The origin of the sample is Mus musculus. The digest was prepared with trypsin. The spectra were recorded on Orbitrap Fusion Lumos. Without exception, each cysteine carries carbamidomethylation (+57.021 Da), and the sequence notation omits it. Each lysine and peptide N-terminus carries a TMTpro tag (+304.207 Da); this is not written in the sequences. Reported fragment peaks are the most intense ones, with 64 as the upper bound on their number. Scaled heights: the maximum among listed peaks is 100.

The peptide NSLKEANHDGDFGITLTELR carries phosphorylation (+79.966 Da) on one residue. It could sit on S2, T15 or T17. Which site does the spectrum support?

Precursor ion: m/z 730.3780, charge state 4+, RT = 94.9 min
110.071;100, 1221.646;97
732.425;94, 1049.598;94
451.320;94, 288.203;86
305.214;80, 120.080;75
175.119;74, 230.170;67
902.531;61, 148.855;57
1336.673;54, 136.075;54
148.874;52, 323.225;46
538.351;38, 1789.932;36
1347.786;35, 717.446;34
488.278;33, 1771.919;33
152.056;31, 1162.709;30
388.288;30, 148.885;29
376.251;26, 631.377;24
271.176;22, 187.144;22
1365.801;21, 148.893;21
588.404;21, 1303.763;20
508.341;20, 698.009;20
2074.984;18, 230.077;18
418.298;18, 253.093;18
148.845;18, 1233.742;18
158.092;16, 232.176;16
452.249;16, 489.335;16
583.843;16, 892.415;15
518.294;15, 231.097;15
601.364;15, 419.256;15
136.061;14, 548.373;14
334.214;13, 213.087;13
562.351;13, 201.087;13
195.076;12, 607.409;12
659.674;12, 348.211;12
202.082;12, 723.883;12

The modified site is S2, giving NS[Phospho]LKEANHDGDFGITLTELR. y(6) at 732.425, y(9) at 1049.598 and y(11) at 1221.646 can be explained by S2 but not by T15. Ion evidence (y(6) at 732.425, y(9) at 1049.598 and y(11) at 1221.646) fits S2, not T17.

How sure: very high
Fragment ions: [(110.071, "immonium H"), (120.080, "immonium F"), (158.092, "y(1)-NH3"), (175.119, "y(1)"), (201.087, "int. EA"), (213.087, "int. TE-H2O"), (231.097, "int. TE"), (253.093, "int. HD"), (271.176, "y(2)-NH3"), (288.203, "y(2)"), (305.214, "tag ion"), (419.256, "b(1)"), (488.278, "b(2)-H3PO4"), (518.294, "y(4)"), (562.351, "int. KE"), (601.364, "b(3)-H3PO4"), (631.377, "y(5)"), (732.425, "y(6)"), (902.531, "y(8)"), (1049.598, "y(9)"), (1162.709, "b(5)-H3PO4"), (1221.646, "y(11)"), (1233.742, "b(6)-H3PO4"), (1336.673, "y(12)"), (1347.786, "b(7)-H3PO4"), (1771.919, "b(11)-H3PO4")]